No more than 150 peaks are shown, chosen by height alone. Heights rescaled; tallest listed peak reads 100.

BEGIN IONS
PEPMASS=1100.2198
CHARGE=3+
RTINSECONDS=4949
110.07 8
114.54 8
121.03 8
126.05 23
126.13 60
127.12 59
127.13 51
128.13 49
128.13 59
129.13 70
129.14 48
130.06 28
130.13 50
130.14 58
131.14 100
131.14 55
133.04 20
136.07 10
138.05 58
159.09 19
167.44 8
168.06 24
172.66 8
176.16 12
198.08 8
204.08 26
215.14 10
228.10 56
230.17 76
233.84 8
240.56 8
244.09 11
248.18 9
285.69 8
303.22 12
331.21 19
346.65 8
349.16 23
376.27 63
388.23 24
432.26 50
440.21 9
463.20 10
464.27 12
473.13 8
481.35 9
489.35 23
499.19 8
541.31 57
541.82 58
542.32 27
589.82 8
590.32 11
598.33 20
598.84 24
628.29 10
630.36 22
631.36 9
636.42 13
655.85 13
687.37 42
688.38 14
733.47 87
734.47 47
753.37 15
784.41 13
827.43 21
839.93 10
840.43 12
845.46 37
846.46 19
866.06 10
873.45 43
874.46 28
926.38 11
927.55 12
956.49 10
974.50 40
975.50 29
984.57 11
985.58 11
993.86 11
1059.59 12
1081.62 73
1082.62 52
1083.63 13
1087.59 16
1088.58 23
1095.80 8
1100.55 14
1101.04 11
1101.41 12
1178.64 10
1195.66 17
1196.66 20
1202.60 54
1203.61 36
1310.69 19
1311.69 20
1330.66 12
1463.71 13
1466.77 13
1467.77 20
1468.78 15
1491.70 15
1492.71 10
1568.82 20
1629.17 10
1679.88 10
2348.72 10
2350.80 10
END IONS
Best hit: [+229.1629]-TTPTGWTLDQC[+57.0215]IQTGVDNPGH[+57.0215]PFIK[+229.1629], strong
PTMs: a TMT 6/10/11-plex tag on the N-terminus, carbamidomethylation on C11, carbamidomethylation on H21 and a TMT 6/10/11-plex tag on K25
Chemical formula: C141[13C]8H230N36[15N]2O44S
Calculated mass: 3297.6858 Da
Error: -14.6 ppm
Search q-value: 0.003
From protein: Creatine kinase U-type, mitochondrial (Ckmt1, P30275)
Location: 80-104
Protein's organism: Mus musculus
Measured neutral mass: 3297.638 Da
Residues the ladder does not order: P3-T4, C11-Q13, G15-V16
Identified fragments:
mz,ion
110.07,immonium H
126.13,tag reporter
127.12,tag reporter
127.13,tag reporter
128.13,tag reporter
128.13,tag reporter
129.13,tag reporter
129.14,tag reporter
130.13,tag reporter
130.14,tag reporter
131.14,tag reporter
131.14,tag reporter
133.04,immonium C(cam)
159.09,immonium W
215.14,internal TL
230.17,intact tag
244.09,internal DQ
303.22,a1
331.21,b1
349.16,internal PGH[+57.0215]
376.27,y1
432.26,b2
463.20,internal NPGH[+57.0215]
464.27,y5²⁺
489.35,y2
541.31,y7²⁺
541.82,y7²⁺ iso1
542.32,y7²⁺ iso2
589.82,y8-NH3²⁺
590.32,y8-NH3²⁺ iso1
598.33,y8²⁺
598.84,y8²⁺ iso1
630.36,b4
631.36,b4 iso1
636.42,y3
655.85,y9²⁺
687.37,b5
688.38,b5 iso1
733.47,y4
734.47,y4 iso1
784.41,y12²⁺
839.93,y13-NH3²⁺
840.43,y13-NH3²⁺ iso1
845.46,a6
846.46,a6 iso1
873.45,b6
874.46,b6 iso1
927.55,y5
956.49,b7-H2O
974.50,b7
975.50,b7 iso1
984.57,y6
1059.59,a8
1081.62,y7
1082.62,y7 iso1
1083.63,y7 iso2
1087.59,b8
1178.64,y8-NH3
1195.66,y8
1196.66,y8 iso1
1202.60,b9
1203.61,b9 iso1
1310.69,y9
1311.69,y9 iso1
1330.66,b10
1466.77,y11
1467.77,y11 iso1
1468.78,y11 iso2

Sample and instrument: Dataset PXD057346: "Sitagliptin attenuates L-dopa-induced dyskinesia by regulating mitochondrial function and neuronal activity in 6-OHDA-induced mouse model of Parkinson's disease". The sample is from Mus musculus. Sample details: run type: fraction series; material: striatum; mixed conditions: vehicle + L-dopa and sitagliptin + L-dopa; fraction: fraction 07. Digestion of the proteins employed trypsin. Run on Orbitrap Exploris 240, fragmented with HCD.